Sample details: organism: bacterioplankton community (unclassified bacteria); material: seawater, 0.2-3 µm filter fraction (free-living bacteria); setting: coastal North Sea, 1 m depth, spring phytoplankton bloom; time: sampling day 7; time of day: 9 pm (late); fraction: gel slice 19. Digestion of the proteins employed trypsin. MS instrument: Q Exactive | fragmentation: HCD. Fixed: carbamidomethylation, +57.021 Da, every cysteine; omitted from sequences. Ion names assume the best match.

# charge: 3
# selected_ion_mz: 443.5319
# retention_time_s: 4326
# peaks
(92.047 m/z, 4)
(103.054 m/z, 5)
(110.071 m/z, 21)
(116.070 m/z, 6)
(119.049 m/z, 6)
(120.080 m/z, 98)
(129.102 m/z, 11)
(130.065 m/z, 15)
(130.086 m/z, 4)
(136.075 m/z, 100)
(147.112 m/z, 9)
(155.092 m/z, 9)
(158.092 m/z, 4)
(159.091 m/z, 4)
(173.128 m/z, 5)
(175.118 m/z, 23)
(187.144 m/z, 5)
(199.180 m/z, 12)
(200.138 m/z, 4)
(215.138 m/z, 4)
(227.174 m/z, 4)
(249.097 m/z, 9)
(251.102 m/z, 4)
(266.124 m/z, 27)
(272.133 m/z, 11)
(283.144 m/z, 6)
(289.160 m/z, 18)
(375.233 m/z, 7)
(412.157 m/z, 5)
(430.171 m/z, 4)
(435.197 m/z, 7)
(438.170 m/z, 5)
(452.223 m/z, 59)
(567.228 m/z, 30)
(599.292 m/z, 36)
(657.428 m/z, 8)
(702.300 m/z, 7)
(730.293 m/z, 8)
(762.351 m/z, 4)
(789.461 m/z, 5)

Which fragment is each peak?
m/z 175.118: y1 +R
m/z 289.160: y2 +N
m/z 452.223: y3 +Y
m/z 599.292: y4 +F
m/z 762.351: y5 +Y
m/z 266.124: b2 +HQ
m/z 567.228: b4 +WD
m/z 730.293: b5 +Y
m/z 158.092: y1-NH3
m/z 272.133: y2-NH3
m/z 435.197: y3-NH3
m/z 249.097: b2-NH3
m/z 702.300: a5
m/z 430.171: internal QWD
m/z 110.071: imm(H)
m/z 120.080: imm(F)
m/z 136.075: imm(Y)
m/z 159.091: imm(W)

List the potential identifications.
HQWDYFYNR
Est. probability: 0.99
Other candidates: n/a

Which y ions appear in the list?
y1, y2, y3, y4 and y5.

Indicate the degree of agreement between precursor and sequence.
With a calculated m/z of 443.5317, the error comes to +0.3 ppm.

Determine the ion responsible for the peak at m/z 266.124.
m/z 266.124 is b2: the first 2 residues (HQ), charge 1+.

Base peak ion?
That's imm(Y) at m/z 136.075, in other words the immonium ion of tyrosine.